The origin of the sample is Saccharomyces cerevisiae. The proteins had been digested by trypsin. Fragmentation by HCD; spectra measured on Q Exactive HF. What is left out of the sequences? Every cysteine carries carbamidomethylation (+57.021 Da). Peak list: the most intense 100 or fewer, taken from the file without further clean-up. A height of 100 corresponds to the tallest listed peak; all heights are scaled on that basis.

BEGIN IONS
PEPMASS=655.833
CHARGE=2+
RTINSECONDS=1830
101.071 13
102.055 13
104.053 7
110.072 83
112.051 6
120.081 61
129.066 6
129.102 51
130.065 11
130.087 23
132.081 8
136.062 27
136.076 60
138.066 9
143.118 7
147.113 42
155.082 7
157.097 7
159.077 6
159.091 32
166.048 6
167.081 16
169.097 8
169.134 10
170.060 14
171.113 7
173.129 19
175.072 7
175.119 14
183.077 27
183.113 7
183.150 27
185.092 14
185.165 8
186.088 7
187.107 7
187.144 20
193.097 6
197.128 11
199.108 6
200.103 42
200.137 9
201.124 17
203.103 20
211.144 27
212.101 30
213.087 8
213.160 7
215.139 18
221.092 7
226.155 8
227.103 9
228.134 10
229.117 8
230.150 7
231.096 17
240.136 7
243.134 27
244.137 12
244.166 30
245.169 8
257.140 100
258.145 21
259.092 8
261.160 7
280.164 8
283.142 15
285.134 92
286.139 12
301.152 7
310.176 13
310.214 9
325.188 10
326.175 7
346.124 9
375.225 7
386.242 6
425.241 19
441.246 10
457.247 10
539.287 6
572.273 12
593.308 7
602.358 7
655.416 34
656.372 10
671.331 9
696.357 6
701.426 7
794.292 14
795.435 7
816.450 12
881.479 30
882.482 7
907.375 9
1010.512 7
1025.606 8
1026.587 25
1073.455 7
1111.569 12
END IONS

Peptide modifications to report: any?
No, none.

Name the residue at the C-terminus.
Lysine (K)

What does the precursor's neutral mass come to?
From (m/z − 1.00728) × 2 we get 1309.651 Da.

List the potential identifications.
* AQTEPIVDFYK, probability 99%

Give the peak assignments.
| m/z | ion |
|---|---|
| 101.071 | imm Q |
| 102.055 | imm E |
| 120.081 | imm F |
| 129.102 | y1-H2O |
| 130.087 | y1-NH3 |
| 136.076 | imm Y |
| 147.113 | y1 |
| 183.077 | b2-NH3 |
| 200.103 | b2 |
| 283.142 | b3-H2O |
| 301.152 | b3 |
| 310.176 | y2 |
| 310.214 | internal-PIV |
| 425.241 | internal-PIVD |
| 441.246 | y7++ |
| 457.247 | y3 |
| 572.273 | y4 |
| 881.479 | y7 |
| 882.482 | y7 13C |
| 1010.512 | y8 |
| 1111.569 | y9 |

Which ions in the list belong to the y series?
y1, y2, y3, y4, y7, y8 and y9.